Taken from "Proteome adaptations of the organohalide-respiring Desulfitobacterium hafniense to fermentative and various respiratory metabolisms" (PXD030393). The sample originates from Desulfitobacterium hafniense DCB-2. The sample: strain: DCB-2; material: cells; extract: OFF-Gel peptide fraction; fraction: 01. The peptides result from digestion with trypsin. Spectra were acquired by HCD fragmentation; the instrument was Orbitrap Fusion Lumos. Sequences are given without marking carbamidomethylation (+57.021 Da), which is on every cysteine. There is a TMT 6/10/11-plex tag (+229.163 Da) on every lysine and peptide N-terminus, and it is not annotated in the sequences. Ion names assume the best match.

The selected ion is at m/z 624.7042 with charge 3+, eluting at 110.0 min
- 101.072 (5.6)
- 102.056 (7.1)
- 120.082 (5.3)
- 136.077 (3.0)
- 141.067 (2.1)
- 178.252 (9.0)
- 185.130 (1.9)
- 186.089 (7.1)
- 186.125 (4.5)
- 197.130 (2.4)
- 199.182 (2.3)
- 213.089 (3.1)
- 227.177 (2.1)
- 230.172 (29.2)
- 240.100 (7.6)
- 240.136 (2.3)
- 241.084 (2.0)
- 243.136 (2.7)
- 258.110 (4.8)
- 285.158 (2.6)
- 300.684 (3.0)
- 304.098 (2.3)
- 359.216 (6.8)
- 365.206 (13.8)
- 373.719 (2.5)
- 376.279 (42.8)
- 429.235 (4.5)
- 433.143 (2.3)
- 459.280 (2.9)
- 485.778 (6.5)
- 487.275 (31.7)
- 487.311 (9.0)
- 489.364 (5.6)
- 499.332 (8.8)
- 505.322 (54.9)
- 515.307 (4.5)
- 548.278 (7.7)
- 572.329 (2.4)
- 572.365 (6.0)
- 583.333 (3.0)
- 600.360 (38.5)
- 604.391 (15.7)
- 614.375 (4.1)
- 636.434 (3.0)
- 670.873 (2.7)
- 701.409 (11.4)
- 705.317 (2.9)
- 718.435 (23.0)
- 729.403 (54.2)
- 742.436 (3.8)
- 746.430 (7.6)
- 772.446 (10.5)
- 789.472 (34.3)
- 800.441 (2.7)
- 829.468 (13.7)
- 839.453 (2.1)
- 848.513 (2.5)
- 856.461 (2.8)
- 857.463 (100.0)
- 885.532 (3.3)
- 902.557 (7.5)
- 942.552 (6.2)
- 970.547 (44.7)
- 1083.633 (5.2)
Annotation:
- y1 +K, 376.279
- y2 +E, 505.322
- y3 +V, 604.391
- y4 +N, 718.435
- y5 +A, 789.472
- y6 +I, 902.557
- b1 +E, 359.216
- b2 +Q, 487.275
- b3 +L, 600.360
- b4 +E, 729.403
- b5 +Q, 857.463
- b6 +L, 970.547
- b7 +I, 1083.633
- y2-H2O, 487.311
- y4-NH3, 701.409
- y5-NH3, 772.446
- y6-NH3, 885.532
- b3-NH3, 583.333
- b5-H2O, 839.453
- a2, 459.280
- a3, 572.365
- a5, 829.468
- a6, 942.552
- int. IA, 185.130
- int. AN, 186.089
- int. LI-CO, 199.182
- int. LI, 227.177
- int. EQ-H2O, 240.100
- int. LE, 243.136
- int. EQ, 258.110
- int. ANV, 285.158
- imm. Q, 101.072
- imm. E, 102.056
- whole tag, 230.172
Hits:
1. EQLEQLIANVEK	0.99
Modifications: only the fixed ones
Elemental formula: C77[13C]8H144N18[15N]2O26
Precursor mass error: +7.4 ppm
Intensity explained: 82%
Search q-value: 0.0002
Protein: Transcriptional regulator, MerR family (Dhaf_1083, B8FZR9)
Protein's organism: Desulfitobacterium hafniense
Precursor neutral mass: 1871.091 Da